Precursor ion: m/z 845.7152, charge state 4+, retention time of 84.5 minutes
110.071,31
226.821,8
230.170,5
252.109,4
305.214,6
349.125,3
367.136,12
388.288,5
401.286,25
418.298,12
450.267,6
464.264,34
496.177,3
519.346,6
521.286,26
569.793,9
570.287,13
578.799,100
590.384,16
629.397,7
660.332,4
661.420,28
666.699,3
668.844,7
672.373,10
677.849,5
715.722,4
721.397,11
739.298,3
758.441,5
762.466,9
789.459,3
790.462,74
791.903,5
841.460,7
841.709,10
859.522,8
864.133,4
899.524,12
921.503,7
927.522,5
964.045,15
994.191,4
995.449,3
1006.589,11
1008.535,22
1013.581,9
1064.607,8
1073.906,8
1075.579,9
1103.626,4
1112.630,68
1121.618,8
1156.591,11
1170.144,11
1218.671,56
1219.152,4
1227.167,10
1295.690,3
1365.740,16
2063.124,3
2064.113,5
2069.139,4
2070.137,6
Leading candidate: (tmtpro)-ITAAEHNDPTVEK(tmtpro)FPISYEIDILR - confident
Molecular formula: C141[13C]14H245N33[15N]4O46
Theoretical neutral mass: 3378.8321 Da
Matched intensity: 88%
Cleavages seen: 19 of 23
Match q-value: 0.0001
Organism: Bdellovibrio bacteriovorus
Observed mass: 3378.832 Da
Residues the ladder does not order: P9-T10, I20-D21, I22-R24
Ion assignments: 110.071: imm. H, 252.109: HN internal, 305.214: intact tag, 367.136: HND internal, 401.286: y3, 418.298: b1, 464.264: b6++, 496.177: EHND internal, 519.346: b2, 521.286: b7++, 569.793: b8-H2O++, 570.287: b8-NH3++, 578.799: b8++, 590.384: b3, 629.397: y5, 661.420: b4, 668.844: b10-H2O++, 672.373: b13+++, 677.849: b10++, 721.397: b14+++, 758.441: y6, 762.466: a5, 790.462: b5, 791.903: b12++, 841.460: prec-NH3++++, 841.709: prec-NH3++++ M+1, 859.522: PTVEK(tmtpro) internal, 864.133: y19+++, 899.524: y12++, 921.503: y7, 927.522: b6, 964.045: y13++, 1006.589: PTVEK(tmtpro)F internal, 1008.535: y8, 1013.581: y14++, 1112.630: y16++, 1121.618: y9, 1156.591: b8, 1170.144: y17++, 1218.671: y10, 1227.167: y18++, 1295.690: y19++, 1365.740: y11

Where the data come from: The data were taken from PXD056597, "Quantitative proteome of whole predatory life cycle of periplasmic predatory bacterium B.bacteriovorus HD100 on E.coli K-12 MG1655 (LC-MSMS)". The sample material stems from Bdellovibrio bacteriovorus HD100. Experimental condition: strain: HD100 and K-12 MG1655; material: cell pellet; genotype: wild type; medium: Ca/HEPES buffer. For digestion, trypsin was used. Data acquired on Orbitrap Fusion Lumos.